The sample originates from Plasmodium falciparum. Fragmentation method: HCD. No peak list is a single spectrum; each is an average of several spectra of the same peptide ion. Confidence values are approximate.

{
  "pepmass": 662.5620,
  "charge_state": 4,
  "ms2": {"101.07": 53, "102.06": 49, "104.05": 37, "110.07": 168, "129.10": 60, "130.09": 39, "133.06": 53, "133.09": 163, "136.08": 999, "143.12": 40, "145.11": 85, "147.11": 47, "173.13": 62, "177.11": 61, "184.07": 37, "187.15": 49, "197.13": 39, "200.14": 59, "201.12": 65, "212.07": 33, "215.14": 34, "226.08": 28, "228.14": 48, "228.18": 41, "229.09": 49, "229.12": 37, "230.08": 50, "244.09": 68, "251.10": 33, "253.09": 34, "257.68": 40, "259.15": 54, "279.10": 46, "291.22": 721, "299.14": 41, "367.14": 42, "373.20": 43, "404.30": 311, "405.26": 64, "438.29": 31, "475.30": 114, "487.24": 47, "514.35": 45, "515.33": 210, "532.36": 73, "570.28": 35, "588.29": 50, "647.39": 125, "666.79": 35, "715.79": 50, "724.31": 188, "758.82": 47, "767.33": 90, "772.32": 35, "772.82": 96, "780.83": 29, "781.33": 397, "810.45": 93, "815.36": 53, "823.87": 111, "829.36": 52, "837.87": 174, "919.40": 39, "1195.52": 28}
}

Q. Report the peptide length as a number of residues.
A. Residue count: 19.

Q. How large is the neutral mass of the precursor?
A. Neutral mass: 2646.219 Da; formula: (m/z − 1.00728) × 4.

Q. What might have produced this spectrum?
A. {"(+144.10)-NNNTYDNNTHDNIYYDQIK(+144.10)": "firm"}

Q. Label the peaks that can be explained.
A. 101.07 Q immonium, 110.07 H immonium, 136.08 Y immonium, 145.11 cleaved tag, 200.14 internal-NI-28, 228.14 internal-NI, 229.09 internal-NN, 230.08 internal-DN, 244.09 internal-DQ, 251.10 internal-YD-28, 253.09 internal-HD, 259.15 b1, 279.10 internal-YD, 291.22 y1, 367.14 internal-HDN, 373.20 b2, 404.30 y2, 487.24 b3, 514.35 y3-18, 515.33 y3-17, 532.36 y3, 570.28 b4-18, 588.29 b4, 647.39 y4, 666.79 b10^2+, 715.79 b11-17^2+, 724.31 b11^2+, 772.32 b12-18^2+, 772.82 b12-17^2+, 781.33 b12^2+, 810.45 y5, 829.36 b13-17^2+, 837.87 b13^2+, 919.40 b14^2+, 1195.52 b9

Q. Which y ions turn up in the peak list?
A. y1, y2, y3, y4 and y5.

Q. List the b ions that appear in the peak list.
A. b1, b2, b3, b4, b9, b10, b11, b12, b13 and b14.

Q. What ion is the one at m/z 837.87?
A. Assignment for m/z 837.87: b13^2+, i.e. the first 13 residues (NNNTYDNNTHDNI), charge 2+.